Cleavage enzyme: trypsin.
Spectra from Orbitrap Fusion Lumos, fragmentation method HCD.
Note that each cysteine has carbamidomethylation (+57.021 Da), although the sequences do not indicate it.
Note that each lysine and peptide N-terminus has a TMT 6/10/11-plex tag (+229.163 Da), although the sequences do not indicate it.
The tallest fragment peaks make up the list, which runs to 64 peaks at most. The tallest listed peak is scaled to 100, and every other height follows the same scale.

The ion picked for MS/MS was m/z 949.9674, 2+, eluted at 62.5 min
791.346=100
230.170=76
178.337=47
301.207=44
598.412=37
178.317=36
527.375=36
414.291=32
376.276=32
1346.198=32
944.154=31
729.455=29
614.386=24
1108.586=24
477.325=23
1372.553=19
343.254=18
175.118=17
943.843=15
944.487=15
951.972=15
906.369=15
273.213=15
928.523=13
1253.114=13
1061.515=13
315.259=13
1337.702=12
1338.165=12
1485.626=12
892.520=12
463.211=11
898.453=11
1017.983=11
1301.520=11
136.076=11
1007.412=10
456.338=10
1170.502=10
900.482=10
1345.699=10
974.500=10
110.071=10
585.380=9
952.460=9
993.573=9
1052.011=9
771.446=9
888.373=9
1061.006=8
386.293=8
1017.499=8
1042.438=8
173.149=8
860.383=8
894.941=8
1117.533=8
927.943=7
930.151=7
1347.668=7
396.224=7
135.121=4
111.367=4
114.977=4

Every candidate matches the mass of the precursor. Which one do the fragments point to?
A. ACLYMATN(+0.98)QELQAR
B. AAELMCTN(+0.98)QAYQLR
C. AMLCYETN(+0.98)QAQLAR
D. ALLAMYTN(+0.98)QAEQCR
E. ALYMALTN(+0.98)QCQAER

Answer D: ALLAMYTN(+0.98)QAEQCR.

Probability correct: 0.99
Matched peaks: imm(Y) (136.076), y1+ (175.118), tag ion (230.170), a1+ (273.213), b1+ (301.207), a2+ (386.293), b2+ (414.291), y3+ (463.211), b3+ (527.375), b4+ (598.412), b5+ (729.455), y6+ (791.346), y7-H2O+ (888.373), b6+ (892.520), y7+ (906.369), b7+ (993.573), y8+ (1007.412), b8+ (1108.586), y9+ (1170.502), y10+ (1301.520), y11+ (1372.553), y12+ (1485.626)